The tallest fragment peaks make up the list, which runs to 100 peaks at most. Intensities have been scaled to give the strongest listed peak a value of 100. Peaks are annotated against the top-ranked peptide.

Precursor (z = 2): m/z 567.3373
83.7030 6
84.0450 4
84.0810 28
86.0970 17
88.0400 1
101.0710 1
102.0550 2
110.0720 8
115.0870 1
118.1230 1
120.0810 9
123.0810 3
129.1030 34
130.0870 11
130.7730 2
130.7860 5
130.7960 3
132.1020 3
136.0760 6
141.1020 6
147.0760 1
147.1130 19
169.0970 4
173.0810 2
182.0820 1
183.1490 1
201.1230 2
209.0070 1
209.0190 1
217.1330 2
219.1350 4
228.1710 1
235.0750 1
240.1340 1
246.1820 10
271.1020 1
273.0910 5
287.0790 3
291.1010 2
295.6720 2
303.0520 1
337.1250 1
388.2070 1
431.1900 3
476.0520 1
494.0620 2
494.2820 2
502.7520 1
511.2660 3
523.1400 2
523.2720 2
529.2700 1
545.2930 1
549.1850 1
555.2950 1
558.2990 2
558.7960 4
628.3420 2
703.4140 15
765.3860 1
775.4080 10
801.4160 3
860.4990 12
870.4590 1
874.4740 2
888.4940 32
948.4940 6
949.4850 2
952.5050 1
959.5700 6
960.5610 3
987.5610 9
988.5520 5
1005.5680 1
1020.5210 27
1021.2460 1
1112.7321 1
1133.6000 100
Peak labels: y1 +K = 147.1130, y2 +V = 246.1820, y8 = 1005.5680, b4 = 529.2700, b5 +V = 628.3420, b6 +F = 775.4080, b6^2 = 388.2070, b7 +L = 888.4940, b8 +V = 987.5610, b8^2 = 494.2820, y1-H2O = 129.1030, y1-NH3 = 130.0870, y2-H2O = 228.1710, y6-NH3 = 703.4140, y8-NH3 = 988.5520, b2-H2O = 240.1340, b4-H2O = 511.2660, a7 = 860.4990, a8 = 959.5700, E-H2O immonium = 84.0450, K-NH3 immonium = 84.0810, L/I immonium = 86.0970, D immonium = 88.0400, E immonium = 102.0550, F immonium = 120.0810
ID: KERDVFLVK
How sure: high
Also possible: none
Mods: none; Chemical formula: C52H88N14O14; Calculated monoisotopic mass: 1132.6604 Da; Error: -0.3 ppm; Share of listed intensity explained: 49%; Protein match: Set1/Ash2 histone methyltransferase complex subunit ASH2 (ASH2L, Q9UBL3); Position in protein: 229-237; Taxon: Homo sapiens; Observed mass: 1132.660 Da; Order taken from the database: E2-D4

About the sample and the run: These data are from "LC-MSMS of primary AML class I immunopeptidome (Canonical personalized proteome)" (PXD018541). The sample was prepared from Homo sapiens. Conditions of this sample: material: leukemic blasts; clinical group: acute myeloid leukemia; extract: MHC class I peptides. Proteolytic digestion was not part of the sample preparation. The spectra were recorded on Q Exactive HF.